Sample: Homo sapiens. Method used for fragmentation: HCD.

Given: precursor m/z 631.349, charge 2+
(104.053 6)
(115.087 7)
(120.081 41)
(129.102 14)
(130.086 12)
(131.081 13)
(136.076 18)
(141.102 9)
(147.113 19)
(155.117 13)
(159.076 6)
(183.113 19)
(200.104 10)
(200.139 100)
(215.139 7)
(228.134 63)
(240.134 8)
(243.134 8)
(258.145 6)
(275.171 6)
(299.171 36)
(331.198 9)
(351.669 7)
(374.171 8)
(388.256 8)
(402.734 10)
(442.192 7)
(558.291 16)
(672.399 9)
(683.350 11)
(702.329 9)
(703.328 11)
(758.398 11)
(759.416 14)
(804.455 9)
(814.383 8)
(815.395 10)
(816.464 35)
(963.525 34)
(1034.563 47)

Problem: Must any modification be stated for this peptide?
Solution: No, none.

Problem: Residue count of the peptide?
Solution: Peptide length = 13 residues.

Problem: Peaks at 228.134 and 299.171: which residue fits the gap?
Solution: The spacing comes out at 71.037. That corresponds to alanine (A), residue mass 71.037.

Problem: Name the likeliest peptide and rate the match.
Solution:
1. NIAFGSGGGLLQK (prob. 99%)

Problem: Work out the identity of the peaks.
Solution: y1 = 147.113 | y2 = 275.171 | y3 = 388.256 | y7 = 672.399 | y9 = 816.464 | y10 = 963.525 | y11 = 1034.563 | b2 = 228.134 | b3 = 299.171 | y1-H2O = 129.102 | y1-NH3 = 130.086 | y2-NH3 = 258.145 | a2 = 200.139 | immonium F = 120.081